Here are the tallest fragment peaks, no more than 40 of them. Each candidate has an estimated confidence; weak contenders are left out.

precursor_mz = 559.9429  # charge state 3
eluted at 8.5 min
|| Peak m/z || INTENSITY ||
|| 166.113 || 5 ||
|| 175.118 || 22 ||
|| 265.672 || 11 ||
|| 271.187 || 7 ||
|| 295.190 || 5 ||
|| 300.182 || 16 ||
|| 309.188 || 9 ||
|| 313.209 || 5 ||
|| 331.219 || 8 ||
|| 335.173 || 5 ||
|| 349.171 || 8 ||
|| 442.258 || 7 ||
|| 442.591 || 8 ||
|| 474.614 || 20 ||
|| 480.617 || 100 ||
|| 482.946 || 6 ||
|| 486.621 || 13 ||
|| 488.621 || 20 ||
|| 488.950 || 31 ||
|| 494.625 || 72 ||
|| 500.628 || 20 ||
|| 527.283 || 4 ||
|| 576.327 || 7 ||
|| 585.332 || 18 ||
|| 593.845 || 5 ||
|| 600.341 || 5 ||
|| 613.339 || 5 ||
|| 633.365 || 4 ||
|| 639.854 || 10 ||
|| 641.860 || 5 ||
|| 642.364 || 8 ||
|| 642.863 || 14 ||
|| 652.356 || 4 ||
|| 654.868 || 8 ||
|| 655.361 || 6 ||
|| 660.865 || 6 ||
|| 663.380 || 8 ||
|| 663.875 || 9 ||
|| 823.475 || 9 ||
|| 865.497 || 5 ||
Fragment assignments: 175.118 y1, 331.219 y2, 166.113 y2^2, 442.258 y7^2, 313.209 y2-H2O, 655.361 y5-H2O, 865.497 y7-H2O, 265.672 b2-H3PO4^2, 349.171 b3-H3PO4^2, 527.283 p-H3PO4^3
Best candidate: [TMTpro]-S[Phospho]RS[Phospho]PLLNDRR
Posterior probability: 90%
Modifications: a TMTpro tag on the N-terminus, phosphorylation on S1 and phosphorylation on S3; Monoisotopic mass: 1676.8085 Da; Error: -1.0 ppm; Matched intensity: 15%; Taxon: Homo sapiens; Observed mass: 1676.807 Da; Residues whose order the peaks leave open: S1-S3, P4-D8

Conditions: The sample under study is from Homo sapiens. The study asks how inhibition of Aurora kinase B with barasertib changes protein phosphorylation in wild-type and Cdh1 mutant RPE1 cells. Conditions were multiplexed with TMT16 labelling, and phosphopeptides were enriched and analysed; both runs hold the pooled labelled mix. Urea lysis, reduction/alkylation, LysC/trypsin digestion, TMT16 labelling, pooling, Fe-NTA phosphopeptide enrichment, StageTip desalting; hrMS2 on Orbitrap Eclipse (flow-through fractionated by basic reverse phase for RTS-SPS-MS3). Sample conditions: strain: RPE1; material: cells; tmt mix: wild type and Cdh1 mutant, barasertib and untreated. Proteolytic enzyme: trypsin. The mass spectrometer used was Orbitrap Eclipse, with HCD as the fragmentation method.